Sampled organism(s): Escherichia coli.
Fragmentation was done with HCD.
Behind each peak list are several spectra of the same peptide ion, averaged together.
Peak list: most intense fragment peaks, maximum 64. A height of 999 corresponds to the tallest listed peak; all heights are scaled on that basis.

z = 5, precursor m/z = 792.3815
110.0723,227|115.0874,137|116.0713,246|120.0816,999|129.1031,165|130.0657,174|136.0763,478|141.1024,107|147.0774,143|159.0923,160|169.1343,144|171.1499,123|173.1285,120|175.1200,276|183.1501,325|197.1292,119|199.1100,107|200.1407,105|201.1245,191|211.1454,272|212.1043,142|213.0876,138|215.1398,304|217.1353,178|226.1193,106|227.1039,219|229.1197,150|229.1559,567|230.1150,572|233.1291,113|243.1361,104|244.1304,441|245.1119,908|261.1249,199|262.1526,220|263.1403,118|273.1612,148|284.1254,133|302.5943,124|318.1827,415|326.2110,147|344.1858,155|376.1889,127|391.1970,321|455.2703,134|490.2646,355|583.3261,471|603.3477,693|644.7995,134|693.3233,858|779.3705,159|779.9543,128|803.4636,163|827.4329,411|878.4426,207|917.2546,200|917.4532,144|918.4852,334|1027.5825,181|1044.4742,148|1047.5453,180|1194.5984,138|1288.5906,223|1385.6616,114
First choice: PSTDLGELALGQNMRVAFMPWN(+0.98)GYNFEDSILVSER - 45%; alternatively PSTDLGELALGQNMRVAFMPWNGYN(+0.98)FEDSILVSER - 10%; alternatively PSTDLGELALGQN(+0.98)MRVAFMPWNGYNFEDSILVSER - 5%
Fragment assignments (top candidate): imm. F = 120.08; imm. Y = 136.08; imm. W = 159.09; y(1) = 175.12; int(VAF) = 318.18; y(3) = 391.20; y(4) = 490.26; y(5) = 603.35; y(7) = 803.46; y(8) = 918.49; y(9) = 1047.55; y(10) = 1194.60